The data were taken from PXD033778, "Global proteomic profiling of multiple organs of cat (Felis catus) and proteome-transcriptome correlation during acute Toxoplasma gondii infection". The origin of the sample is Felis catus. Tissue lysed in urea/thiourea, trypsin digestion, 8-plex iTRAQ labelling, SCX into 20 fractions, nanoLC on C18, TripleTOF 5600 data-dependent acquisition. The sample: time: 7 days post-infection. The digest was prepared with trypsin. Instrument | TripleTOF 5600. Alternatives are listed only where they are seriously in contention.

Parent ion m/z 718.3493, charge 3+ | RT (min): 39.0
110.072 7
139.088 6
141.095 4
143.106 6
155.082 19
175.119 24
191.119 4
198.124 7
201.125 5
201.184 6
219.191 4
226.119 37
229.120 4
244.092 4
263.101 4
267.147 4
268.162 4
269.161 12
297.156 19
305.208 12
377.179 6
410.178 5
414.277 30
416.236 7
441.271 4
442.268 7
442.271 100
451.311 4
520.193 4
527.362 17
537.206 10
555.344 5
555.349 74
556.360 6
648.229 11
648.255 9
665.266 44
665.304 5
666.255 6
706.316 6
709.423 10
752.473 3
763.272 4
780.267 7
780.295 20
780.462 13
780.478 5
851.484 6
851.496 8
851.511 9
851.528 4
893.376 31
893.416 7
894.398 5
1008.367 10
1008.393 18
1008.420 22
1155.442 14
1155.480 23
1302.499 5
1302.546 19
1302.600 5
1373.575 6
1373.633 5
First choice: [+304.2054]-HIPGAAFFDIDQC[+57.0215]SDR (0.99)
Mods: an iTRAQ 8-plex tag on the N-terminus and carbamidomethylation on C13 | Mass error: -2.5 ppm | Bond coverage: 13 of 15 | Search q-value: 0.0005
Assigned peaks:
110.072 7 imm(H)
139.088 6 unassigned
141.095 4 unassigned
143.106 6 unassigned
155.082 19 internal PG
175.119 24 y1+
191.119 4 unassigned
198.124 7 unassigned
201.125 5 internal DI-CO
201.184 6 unassigned
219.191 4 unassigned
226.119 37 internal PGA
229.120 4 internal DI
244.092 4 internal DQ
263.101 4 internal FD
267.147 4 unassigned
268.162 4 unassigned
269.161 12 unassigned
297.156 19 internal PGAA
305.208 12 unassigned
377.179 6 y3+
410.178 5 unassigned
414.277 30 a1+
416.236 7 unassigned
441.271 4 unassigned
442.268 7 unassigned
442.271 100 b1+
451.311 4 unassigned
520.193 4 unassigned
527.362 17 a2+
537.206 10 y4+
555.344 5 unassigned
555.349 74 b2+
556.360 6 unassigned
648.229 11 y5-NH3+
648.255 9 unassigned
665.266 44 y5+
665.304 5 unassigned
666.255 6 unassigned
706.316 6 unassigned
709.423 10 b4+
752.473 3 a5+
763.272 4 y6-NH3+
780.267 7 unassigned
780.295 20 y6+
780.462 13 b5+
780.478 5 unassigned
851.484 6 unassigned
851.496 8 unassigned
851.511 9 b6+
851.528 4 unassigned
893.376 31 y7+
893.416 7 unassigned
894.398 5 unassigned
1008.367 10 unassigned
1008.393 18 y8+
1008.420 22 unassigned
1155.442 14 unassigned
1155.480 23 y9+
1302.499 5 unassigned
1302.546 19 y10+
1302.600 5 unassigned
1373.575 6 y11+
1373.633 5 unassigned